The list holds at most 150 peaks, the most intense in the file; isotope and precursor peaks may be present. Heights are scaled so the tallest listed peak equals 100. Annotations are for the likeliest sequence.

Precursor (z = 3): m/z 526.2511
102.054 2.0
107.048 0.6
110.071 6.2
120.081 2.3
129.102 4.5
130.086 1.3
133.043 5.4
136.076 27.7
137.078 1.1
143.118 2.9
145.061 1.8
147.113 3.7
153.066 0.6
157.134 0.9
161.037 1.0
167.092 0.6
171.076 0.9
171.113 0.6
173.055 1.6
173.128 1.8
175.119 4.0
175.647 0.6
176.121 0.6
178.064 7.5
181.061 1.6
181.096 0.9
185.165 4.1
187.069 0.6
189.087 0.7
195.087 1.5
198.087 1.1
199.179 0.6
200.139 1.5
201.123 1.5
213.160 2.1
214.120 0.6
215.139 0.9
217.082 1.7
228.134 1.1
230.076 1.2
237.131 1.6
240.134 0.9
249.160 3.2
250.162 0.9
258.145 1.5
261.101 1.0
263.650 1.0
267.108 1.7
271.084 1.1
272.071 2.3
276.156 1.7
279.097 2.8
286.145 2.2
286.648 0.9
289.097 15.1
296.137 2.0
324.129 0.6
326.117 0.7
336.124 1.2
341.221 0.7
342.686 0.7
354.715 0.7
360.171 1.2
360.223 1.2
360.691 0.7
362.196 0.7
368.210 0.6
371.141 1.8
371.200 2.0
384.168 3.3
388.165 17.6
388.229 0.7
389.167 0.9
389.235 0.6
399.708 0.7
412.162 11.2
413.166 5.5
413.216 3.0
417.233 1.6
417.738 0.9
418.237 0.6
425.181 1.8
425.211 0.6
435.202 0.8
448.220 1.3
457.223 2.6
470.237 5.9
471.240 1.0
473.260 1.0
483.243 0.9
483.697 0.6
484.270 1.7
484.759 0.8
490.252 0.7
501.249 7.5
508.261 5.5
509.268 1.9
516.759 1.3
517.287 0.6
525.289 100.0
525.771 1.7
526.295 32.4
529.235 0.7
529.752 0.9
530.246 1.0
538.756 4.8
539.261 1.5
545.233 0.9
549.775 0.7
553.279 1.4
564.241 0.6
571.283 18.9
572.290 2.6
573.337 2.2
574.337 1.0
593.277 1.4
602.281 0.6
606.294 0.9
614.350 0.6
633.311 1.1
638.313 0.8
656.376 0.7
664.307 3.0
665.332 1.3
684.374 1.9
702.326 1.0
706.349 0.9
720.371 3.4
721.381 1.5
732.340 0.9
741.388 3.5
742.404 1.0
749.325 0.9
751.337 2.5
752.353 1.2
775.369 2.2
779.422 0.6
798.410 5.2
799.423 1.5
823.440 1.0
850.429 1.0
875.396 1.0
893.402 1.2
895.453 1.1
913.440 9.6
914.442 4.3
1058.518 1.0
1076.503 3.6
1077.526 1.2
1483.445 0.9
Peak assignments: 147.113 [y1+] | 276.156 [y2+] | 413.216 [y3+] | 470.237 [y4+] | 571.283 [y5+] | 286.145 [y5++] | 684.374 [y6+] | 342.686 [y6++] | 741.388 [y7+] | 371.200 [y7++] | 798.410 [y8+] | 399.708 [y8++] | 913.440 [y9+] | 457.223 [y9++] | 1076.503 [y10+] | 538.756 [y10++] | 289.097 [b2+] | 388.165 [b3+] | 501.249 [b4+] | 664.307 [b5+] | 129.102 [y1-H2O+] | 130.086 [y1-NH3+] | 258.145 [y2-H2O+] | 553.279 [y5-H2O+] | 362.196 [y7-H2O++] | 448.220 [y9-H2O++] | 529.752 [y10-H2O++] | 530.246 [y10-NH3++] | 271.084 [b2-H2O+] | 272.071 [b2-NH3+] | 371.141 [b3-NH3+] | 483.243 [b4-H2O+] | 133.043 [a1+] | 261.101 [a2+] | 360.171 [a3+] | 143.118 [int(GI-CO)] | 145.061 [int(N[Deamidated]G-CO)] | 167.092 [int(GH-CO)] | 171.113 [int(GI)] | 173.055 [int(N[Deamidated]G)] | 185.165 [int(VI-CO)] | 195.087 [int(GH)] | 200.139 [int(QV-CO)] | 213.160 [int(VI)] | 215.139 [int(IT)] | 228.134 [int(QV)] | 230.076 [int(N[Deamidated]GG)] | 267.108 [int(HE)] | 279.097 [int(YN[Deamidated])] | 296.137 [int(TGH)] | 324.129 [int(GHE)] | 341.221 [int(QVI)] | 425.181 [int(TGHE)] | 102.054 [imm(E)] | 110.071 [imm(H)] | 136.076 [imm(Y)] | 137.078 [imm(Y) M+1] | 286.648 [y5++ M+1] | 389.167 [b3+ M+1] | 471.240 [y4+ M+1] | 539.261 [y10++ M+1] | 572.290 [y5+ M+1] | 914.442 [y9+ M+1]
Top candidate: C[Carbamidomethyl]QVIYN[Deamidated]GGITGHEK
Conf.: 0.99
Molecular formula: C67H105N19O23S; Mass error: -2.3 ppm; Bonds covered: 12 of 13; Protein match: Arsenite methyltransferase (AS3MT, Q9HBK9); Position in protein: 271-284; Species: Homo sapiens; Precursor neutral mass: 1575.731 Da

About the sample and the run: Organism(s): Homo sapiens. The digest was prepared with trypsin. Fragmentation method: HCD.